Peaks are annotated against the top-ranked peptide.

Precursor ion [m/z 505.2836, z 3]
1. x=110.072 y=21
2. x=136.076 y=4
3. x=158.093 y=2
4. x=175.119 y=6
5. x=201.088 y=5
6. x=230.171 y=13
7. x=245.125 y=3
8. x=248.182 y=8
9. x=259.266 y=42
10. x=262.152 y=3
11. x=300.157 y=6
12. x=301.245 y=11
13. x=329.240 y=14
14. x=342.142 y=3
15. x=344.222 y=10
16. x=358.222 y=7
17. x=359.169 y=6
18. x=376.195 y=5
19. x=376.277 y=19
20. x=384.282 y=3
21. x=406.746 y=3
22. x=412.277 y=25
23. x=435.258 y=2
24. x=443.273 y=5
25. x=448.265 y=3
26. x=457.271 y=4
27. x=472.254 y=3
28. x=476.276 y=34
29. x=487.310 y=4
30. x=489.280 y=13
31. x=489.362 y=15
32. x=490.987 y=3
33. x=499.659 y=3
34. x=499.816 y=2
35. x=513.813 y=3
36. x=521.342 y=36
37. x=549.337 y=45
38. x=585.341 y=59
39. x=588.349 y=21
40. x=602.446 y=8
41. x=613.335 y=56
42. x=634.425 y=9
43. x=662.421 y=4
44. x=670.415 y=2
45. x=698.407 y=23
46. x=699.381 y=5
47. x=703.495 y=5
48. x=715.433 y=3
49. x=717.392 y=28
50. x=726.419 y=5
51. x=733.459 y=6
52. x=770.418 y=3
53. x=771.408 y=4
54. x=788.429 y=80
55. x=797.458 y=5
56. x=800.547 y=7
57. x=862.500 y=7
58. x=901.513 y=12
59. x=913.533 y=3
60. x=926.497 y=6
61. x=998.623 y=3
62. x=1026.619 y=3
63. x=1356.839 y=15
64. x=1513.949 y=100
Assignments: 175.119 = y_1, 262.152 = y_2, 376.195 = y_3, 489.280 = y_4, 588.349 = y_5, 717.392 = y_6, 788.429 = y_7, 901.513 = y_8, 329.240 = b_1, 476.276 = b_2, 613.335 = b_3, 726.419 = b_4, 797.458 = b_5, 926.497 = b_6, 158.093 = y_1-NH3, 245.125 = y_2-NH3, 359.169 = y_3-NH3, 472.254 = y_4-NH3, 699.381 = y_6-H2O, 770.418 = y_7-H2O, 771.408 = y_7-NH3, 412.277 = b_2-CH4SO, 549.337 = b_3-CH4SO, 662.421 = b_4-CH4SO, 733.459 = b_5-CH4SO, 862.500 = b_6-CH4SO, 301.245 = a_1, 585.341 = a_3, 201.088 = internal AE, 300.157 = internal AEV, 110.072 = imm H, 230.171 = intact tag
Candidate sequences:
#1 (+229.16)-VM(+15.99)HIAEVLNSR: 99%
Modifications: a TMT 6/10/11-plex tag on the N-terminus and oxidation on M2
Chemical formula: C62[13C]4H113N18[15N]O19S
Precursor mass error: +0.3 ppm
Matched intensity: 59%
Bond coverage: 10 of 10
Organism: Bacillus subtilis
Precursor neutral mass: 1512.829 Da
Residues whose order the peaks leave open: none
Probably mixed in: (+229.16)-RVTEPTLLK(+229.16) (3+, m/z 505.66): 376.277 = y_1, 489.362 = y_2, 602.446 = y_3, 703.495 = y_4, 715.433 = b_4, 800.547 = y_5, 913.533 = b_6, 1026.619 = b_7

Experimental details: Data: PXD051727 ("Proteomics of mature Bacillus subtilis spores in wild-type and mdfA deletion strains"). The sample comes from Bacillus subtilis PY79. Digestion protease: trypsin. MS instrument: Orbitrap Fusion.